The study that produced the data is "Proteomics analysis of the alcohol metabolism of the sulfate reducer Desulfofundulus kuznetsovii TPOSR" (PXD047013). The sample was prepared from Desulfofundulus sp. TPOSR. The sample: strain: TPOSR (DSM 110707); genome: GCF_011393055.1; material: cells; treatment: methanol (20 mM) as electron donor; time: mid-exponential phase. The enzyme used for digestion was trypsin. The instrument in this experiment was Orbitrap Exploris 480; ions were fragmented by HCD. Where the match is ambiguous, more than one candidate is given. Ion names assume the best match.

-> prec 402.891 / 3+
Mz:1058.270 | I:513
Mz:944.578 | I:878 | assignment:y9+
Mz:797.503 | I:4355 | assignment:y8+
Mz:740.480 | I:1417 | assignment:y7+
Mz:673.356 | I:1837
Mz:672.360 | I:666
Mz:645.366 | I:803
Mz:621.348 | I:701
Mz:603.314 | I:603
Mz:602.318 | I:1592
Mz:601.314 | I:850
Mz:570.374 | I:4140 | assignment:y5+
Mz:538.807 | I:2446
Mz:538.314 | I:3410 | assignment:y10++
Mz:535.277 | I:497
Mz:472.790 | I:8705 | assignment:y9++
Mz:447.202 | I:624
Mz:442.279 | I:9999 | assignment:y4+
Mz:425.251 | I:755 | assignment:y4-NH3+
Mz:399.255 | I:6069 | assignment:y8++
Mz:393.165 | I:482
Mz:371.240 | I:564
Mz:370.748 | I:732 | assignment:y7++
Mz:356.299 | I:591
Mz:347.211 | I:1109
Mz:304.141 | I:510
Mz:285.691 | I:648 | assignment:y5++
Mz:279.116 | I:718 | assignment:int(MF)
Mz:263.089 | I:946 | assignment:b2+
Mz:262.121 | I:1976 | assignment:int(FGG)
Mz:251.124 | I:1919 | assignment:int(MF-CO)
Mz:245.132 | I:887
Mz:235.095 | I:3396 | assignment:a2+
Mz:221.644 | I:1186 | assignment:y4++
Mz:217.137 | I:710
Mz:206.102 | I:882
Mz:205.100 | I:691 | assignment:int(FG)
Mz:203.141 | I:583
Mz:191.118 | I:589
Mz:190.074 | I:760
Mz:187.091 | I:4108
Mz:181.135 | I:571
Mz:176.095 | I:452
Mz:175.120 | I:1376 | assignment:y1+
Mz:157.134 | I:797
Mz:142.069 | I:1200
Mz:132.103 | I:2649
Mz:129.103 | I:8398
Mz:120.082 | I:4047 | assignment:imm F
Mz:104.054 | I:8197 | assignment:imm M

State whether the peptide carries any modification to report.
Nope.

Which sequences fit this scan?
MMFGGIKPGLR, confident

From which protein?
CO-methylating acetyl-CoA synthase (cdhC, A0A6N7IV95, Desulfofundulus thermobenzoicus), residues 225 to 235; it is shared, with other genes numbering 2.

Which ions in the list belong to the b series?
b2.

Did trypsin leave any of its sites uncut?
None.

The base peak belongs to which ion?
The ion observed at m/z 442.279 is y4+. It represents the last 4 residues (PGLR), charge 1+.